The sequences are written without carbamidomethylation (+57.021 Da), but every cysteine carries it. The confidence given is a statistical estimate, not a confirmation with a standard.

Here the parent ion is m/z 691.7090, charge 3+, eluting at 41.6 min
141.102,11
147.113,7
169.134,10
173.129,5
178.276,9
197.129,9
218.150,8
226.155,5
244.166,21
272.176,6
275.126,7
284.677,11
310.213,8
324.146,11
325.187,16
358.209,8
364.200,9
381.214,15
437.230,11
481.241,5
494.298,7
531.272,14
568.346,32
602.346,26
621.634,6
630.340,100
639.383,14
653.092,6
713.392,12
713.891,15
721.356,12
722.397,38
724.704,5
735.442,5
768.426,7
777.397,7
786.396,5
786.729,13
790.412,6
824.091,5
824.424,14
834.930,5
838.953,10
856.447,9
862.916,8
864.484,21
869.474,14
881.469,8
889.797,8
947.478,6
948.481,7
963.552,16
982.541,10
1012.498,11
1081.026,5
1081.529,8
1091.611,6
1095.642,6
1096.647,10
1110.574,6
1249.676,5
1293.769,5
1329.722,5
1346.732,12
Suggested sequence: SRMGVVPPGTQVEQLLYAK (99%)
Formula: C92H153N25O27S
Precursor mass error: -1.8 ppm
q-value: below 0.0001
From protein: Sideroflexin-2 (SFXN2, Q96NB2)
Protein's organism: Homo sapiens
Stretches of unproven order: S1-V5, Q14-L15
Ions assigned: y1 at 147.113; y2 at 218.150; y3 at 381.214; y4 at 494.298; y6 at 735.442; y7 at 864.484; y8 at 963.552; y9 at 1091.611; y11 at 1249.676; y12 at 1346.732; y13²⁺ at 722.397; b5 at 531.272; b6 at 630.340; b7²⁺ at 364.200; b9 at 881.469; b11 at 1110.574; b15²⁺ at 790.412; y13-H2O²⁺ at 713.392; a6 at 602.346; internal VP-CO at 169.134; internal VP at 197.129; internal PPGTQ at 481.241; y13-H2O²⁺ iso1 at 713.891
Looks chimeric with: IWHHTFYNELRVAPEEHPVLLTEAPLNPK [z=5] - y2 at 244.166; y3 at 358.209; b3 at 437.230; y5 at 568.346; y6 at 639.383; y7 at 768.426; y8 at 869.474; y10 at 1095.642

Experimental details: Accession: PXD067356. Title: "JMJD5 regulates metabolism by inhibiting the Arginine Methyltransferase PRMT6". The study's record names Homo sapiens and Mus musculus. Proteins were cut into peptides with trypsin. Spectra were acquired by HCD fragmentation; the instrument was Orbitrap Fusion Lumos.